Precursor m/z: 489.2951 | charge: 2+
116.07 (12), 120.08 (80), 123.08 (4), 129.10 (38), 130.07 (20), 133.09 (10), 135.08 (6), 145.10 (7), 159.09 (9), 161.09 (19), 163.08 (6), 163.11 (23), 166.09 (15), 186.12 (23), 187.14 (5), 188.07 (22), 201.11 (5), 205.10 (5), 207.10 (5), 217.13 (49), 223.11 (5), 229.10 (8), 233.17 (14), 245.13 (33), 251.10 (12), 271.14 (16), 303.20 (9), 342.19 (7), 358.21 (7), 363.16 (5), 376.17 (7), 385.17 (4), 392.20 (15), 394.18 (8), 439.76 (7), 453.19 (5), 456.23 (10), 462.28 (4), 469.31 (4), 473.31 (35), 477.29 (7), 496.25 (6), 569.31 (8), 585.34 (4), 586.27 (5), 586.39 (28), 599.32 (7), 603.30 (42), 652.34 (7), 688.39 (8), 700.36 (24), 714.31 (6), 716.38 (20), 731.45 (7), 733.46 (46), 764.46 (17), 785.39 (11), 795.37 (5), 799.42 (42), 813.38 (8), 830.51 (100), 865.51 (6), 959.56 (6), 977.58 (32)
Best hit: FPFIGLGKV, probability 99%
Chemical formula: C50H76N10O10
Explained intensity: 43%
Backbone bonds with an ion: 5 of 8
Taxon: Homo sapiens
Observed mass: 976.576 Da
Peak identities:
116.07 12 ?
120.08 80 immonium F
123.08 4 ?
129.10 38 ?
130.07 20 ?
133.09 10 ?
135.08 6 ?
145.10 7 ?
159.09 9 ?
161.09 19 ?
163.08 6 ?
163.11 23 ?
166.09 15 ?
186.12 23 ?
187.14 5 ?
188.07 22 ?
201.11 5 ?
205.10 5 ?
207.10 5 ?
217.13 49 a2+
223.11 5 ?
229.10 8 ?
233.17 14 ?
245.13 33 b2+
251.10 12 ?
271.14 16 ?
303.20 9 y3+
342.19 7 ?
358.21 7 PFI internal
363.16 5 ?
376.17 7 ?
385.17 4 ?
392.20 15 b3+
394.18 8 ?
439.76 7 ?
453.19 5 ?
456.23 10 ?
462.28 4 ?
469.31 4 ?
473.31 35 y5+
477.29 7 ?
496.25 6 ?
569.31 8 ?
585.34 4 PFIGLG internal
586.27 5 ?
586.39 28 y6+
599.32 7 ?
603.30 42 ?
652.34 7 ?
688.39 8 ?
700.36 24 ?
714.31 6 ?
716.38 20 ?
731.45 7 ?
733.46 46 y7+
764.46 17 ?
785.39 11 ?
795.37 5 ?
799.42 42 ?
813.38 8 ?
830.51 100 y8+
865.51 6 ?
959.56 6 ?
977.58 32 parent+

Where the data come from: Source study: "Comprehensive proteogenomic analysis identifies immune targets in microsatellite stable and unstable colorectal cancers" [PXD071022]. Taxon: Homo sapiens. Sample conditions: material: primary tumor tissue (colon); clinical group: colorectal adenocarcinoma; extract: HLA class I peptides (W6/32 immunoprecipitation). The experiment did not involve protease digestion of the sample. Mass spectrometer used: Orbitrap Ascend.